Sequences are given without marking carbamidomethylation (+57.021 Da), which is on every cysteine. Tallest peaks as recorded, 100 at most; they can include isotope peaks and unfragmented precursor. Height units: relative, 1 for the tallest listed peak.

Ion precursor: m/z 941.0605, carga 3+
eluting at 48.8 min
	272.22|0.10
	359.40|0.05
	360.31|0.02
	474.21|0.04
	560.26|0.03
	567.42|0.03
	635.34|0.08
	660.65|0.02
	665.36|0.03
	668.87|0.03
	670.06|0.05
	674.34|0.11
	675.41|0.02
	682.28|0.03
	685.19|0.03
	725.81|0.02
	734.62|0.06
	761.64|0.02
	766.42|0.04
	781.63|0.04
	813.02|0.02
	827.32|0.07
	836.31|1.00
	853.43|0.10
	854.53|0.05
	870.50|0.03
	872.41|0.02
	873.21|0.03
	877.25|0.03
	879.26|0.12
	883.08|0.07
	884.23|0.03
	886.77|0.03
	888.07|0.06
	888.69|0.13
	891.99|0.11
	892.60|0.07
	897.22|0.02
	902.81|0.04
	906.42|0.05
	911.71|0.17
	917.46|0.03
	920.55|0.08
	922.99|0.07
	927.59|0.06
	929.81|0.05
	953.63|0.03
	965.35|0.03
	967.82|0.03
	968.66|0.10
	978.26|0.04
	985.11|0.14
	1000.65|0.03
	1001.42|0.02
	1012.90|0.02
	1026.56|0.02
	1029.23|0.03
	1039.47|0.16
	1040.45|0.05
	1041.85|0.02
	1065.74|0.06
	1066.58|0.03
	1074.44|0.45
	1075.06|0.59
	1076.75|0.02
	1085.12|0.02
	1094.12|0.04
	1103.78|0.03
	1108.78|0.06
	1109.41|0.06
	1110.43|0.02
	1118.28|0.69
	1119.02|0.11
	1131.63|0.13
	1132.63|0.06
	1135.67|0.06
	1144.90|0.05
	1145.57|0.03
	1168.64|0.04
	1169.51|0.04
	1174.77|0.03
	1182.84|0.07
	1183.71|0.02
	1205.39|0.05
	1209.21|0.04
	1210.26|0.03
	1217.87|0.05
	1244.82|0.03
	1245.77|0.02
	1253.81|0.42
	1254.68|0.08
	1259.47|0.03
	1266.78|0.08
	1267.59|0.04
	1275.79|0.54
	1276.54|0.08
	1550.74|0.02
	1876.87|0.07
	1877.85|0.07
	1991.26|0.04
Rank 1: DAEPFNPDNPYHQQEGESMTFDPR
Confidence: almost certain, 99%
PTMs: none
Elemental formula: C121H169N33O44S
Calculated mass: 2820.1722 Da
Matched intensity: 48%
Bond coverage: 12 of 23
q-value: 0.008
From protein: Leukocyte cell-derived chemotaxin 1 (Cnmd, Q9Z1F6)
Location: 252-275
Species: Mus musculus
Termini: one end was not made by the enzyme
Order not fixed by the main ion series: D1-A2, P4-F5, P7-D8, N9-Q14, T20-D22, P23-R24
Explained peaks: 272.22 = y2; 560.26 = b5; 635.34 = y5; 674.34 = b6; 675.41 = b6 iso1; 766.42 = y6; 836.31 = y21(3+); 853.43 = y7; 854.53 = y7 iso1; 879.26 = y22(3+); 891.99 = b15(2+); 911.71 = y15(2+) or b16-H2O(2+); 920.55 = b16(2+); 968.66 = y16(2+); 985.11 = b17(2+); 1039.47 = y9; 1040.45 = y9 iso1; 1074.44 = y18(2+); 1094.12 = b19(2+); 1131.63 = y19(2+); 1168.64 = y10; 1253.81 = y21(2+); 1275.79 = b22(2+)

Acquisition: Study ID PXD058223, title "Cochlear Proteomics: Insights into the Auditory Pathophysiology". Species sampled: Mus musculus. Sample conditions: strain: BALB/c; material: cochlea. Proteins were digested with trypsin. The instrument was LTQ Orbitrap Velos, and the fragmentation method was CID. Fragment tolerance: 0.5 m/z.